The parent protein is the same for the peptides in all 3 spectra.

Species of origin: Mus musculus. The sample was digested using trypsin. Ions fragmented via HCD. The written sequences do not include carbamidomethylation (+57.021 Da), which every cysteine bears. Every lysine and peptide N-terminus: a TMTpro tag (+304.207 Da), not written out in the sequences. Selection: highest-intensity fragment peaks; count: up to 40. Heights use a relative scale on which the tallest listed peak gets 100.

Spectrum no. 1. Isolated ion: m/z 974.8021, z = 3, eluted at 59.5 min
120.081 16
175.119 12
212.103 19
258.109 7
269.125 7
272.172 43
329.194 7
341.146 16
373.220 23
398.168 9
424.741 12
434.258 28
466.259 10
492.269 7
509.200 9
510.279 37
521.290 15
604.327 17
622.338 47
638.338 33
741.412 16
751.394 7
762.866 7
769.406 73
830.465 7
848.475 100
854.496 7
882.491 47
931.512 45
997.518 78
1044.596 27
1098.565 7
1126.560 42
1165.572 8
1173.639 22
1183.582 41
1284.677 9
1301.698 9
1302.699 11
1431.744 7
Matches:
#1 ESTFLDEGPNEQEIT[Phospho]PLQHTPR - 99%
Labelled peaks: Imm-F = 120.08, y_1 = 175.12, int. PN = 212.10, int. EQ = 258.11, int. GPN = 269.13, y_2 = 272.17, int. PNE = 341.15, y_3 = 373.22, int. EGPN = 398.17, y_7++ = 424.74, b_1 = 434.26, y_8-H3PO4++ = 466.26, y_4-H2O = 492.27, y_4 = 510.28, b_2 = 521.29, b_3-H2O = 604.33, b_3 = 622.34, y_5 = 638.34, a_4 = 741.41, b_4-H2O = 751.39, b_4 = 769.41, y_7-H2O = 830.47, y_7 = 848.48, a_5 = 854.50, b_5 = 882.49, y_8-H3PO4 = 931.51, b_6 = 997.52, y_9-H3PO4 = 1044.60, a_7 = 1098.57, b_7 = 1126.56, b_8-H2O = 1165.57, y_10-H3PO4 = 1173.64, b_8 = 1183.58, y_11-H3PO4 = 1301.70, y_11-H3PO4 isotope = 1302.70

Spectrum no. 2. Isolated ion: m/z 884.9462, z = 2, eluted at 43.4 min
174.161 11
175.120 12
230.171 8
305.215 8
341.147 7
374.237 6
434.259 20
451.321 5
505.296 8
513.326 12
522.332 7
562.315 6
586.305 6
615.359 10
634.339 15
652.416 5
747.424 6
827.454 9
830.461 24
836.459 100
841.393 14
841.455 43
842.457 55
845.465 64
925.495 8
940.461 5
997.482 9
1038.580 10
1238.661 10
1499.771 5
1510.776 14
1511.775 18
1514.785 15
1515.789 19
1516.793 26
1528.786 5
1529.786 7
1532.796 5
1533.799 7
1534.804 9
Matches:
#1 EAELT[Phospho]PENIAAAR - 99%
Labelled peaks: y_1 = 175.12, cleaved tag = 305.22, int. PEN = 341.15, b_1 = 434.26, b_2 = 505.30, y_6 = 615.36, b_3 = 634.34, b_4 = 747.42, b_5-H3PO4 = 830.46, y_8 = 841.46

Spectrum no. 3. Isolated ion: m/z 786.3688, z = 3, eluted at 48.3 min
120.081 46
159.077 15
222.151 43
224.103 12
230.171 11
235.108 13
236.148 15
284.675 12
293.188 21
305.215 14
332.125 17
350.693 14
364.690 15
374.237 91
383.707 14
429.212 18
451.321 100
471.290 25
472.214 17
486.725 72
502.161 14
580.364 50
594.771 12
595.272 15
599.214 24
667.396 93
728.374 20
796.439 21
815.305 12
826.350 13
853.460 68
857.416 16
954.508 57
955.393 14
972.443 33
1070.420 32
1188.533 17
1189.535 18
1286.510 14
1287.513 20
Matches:
#1 S[Phospho]PPCEDFSVTGESEK - 99%
Labelled peaks: Imm-F = 120.08, int. TG = 159.08, int. FS = 235.11, cleaved tag = 305.22, y_1 = 451.32, b_2-H3PO4 = 471.29, b_1 = 472.21, int. PCED = 502.16, y_2 = 580.36, int. PPCED = 599.21, y_3 = 667.40, b_4-H3PO4 = 728.37, y_4 = 796.44, b_4 = 826.35, y_5 = 853.46, b_5-H3PO4 = 857.42, y_6 = 954.51, b_5 = 955.39, b_6-H3PO4 = 972.44, b_6 = 1070.42, b_8-H2O = 1286.51, b_8-H2O isotope = 1287.51

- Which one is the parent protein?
  Microtubule-associated protein 1A (Map1a, Q9QYR6).